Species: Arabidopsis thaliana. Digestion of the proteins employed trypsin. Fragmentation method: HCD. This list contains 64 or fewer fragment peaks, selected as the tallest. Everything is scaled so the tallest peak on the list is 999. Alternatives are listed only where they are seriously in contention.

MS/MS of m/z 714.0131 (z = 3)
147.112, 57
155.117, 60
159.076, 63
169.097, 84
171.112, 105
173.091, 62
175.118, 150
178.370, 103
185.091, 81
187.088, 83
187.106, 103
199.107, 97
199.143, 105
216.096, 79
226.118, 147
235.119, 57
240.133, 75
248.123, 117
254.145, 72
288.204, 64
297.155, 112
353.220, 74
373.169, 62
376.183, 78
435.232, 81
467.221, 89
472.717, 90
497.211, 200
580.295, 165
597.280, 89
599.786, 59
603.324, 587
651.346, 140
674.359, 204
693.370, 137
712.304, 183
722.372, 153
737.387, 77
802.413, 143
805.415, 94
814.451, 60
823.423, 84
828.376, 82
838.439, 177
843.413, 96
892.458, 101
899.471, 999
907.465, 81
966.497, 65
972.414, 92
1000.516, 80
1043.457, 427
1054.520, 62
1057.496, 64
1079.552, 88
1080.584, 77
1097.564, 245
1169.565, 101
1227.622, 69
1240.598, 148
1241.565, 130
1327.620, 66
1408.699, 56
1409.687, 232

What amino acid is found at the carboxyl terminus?
The residue is arginine (R).

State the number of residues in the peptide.
Residue count: 19.

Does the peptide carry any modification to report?
No, nothing to report.

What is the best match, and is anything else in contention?
1. SQPHFDPYAPTPQAPAPYR: 99%

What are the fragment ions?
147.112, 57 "?"
155.117, 60 "?"
159.076, 63 "?"
169.097, 84 "int(AP)"
171.112, 105 "int(PT-CO)"
173.091, 62 "?"
175.118, 150 "y1"
178.370, 103 "?"
185.091, 81 "?"
187.088, 83 "?"
187.106, 103 "?"
199.107, 97 "int(PT)"
199.143, 105 "?"
216.096, 79 "b2"
226.118, 147 "int(QP)"
235.119, 57 "int(PH)"
240.133, 75 "int(APA)"
248.123, 117 "?"
254.145, 72 "?"
288.204, 64 "?"
297.155, 112 "int(PQA)"
353.220, 74 "?"
373.169, 62 "?"
376.183, 78 "?"
435.232, 81 "y3"
467.221, 89 "?"
472.717, 90 "?"
497.211, 200 "int(PHFD)"
580.295, 165 "?"
597.280, 89 "b5"
599.786, 59 "?"
603.324, 587 "y5"
651.346, 140 "?"
674.359, 204 "y6"
693.370, 137 "?"
712.304, 183 "b6"
722.372, 153 "?"
737.387, 77 "?"
802.413, 143 "y7"
805.415, 94 "?"
814.451, 60 "?"
823.423, 84 "?"
828.376, 82 "?"
838.439, 177 "?"
843.413, 96 "?"
892.458, 101 "?"
899.471, 999 "y8"
907.465, 81 "?"
966.497, 65 "?"
972.414, 92 "b8"
1000.516, 80 "y9"
1043.457, 427 "b9"
1054.520, 62 "?"
1057.496, 64 "?"
1079.552, 88 "y10-H2O"
1080.584, 77 "?"
1097.564, 245 "y10"
1169.565, 101 "?"
1227.622, 69 "?"
1240.598, 148 "?"
1241.565, 130 "b11"
1327.620, 66 "?"
1408.699, 56 "?"
1409.687, 232 "?"

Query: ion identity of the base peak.
The identity of the m/z 899.471 peak is y8: the last 8 residues (PQAPAPYR), charge 1+.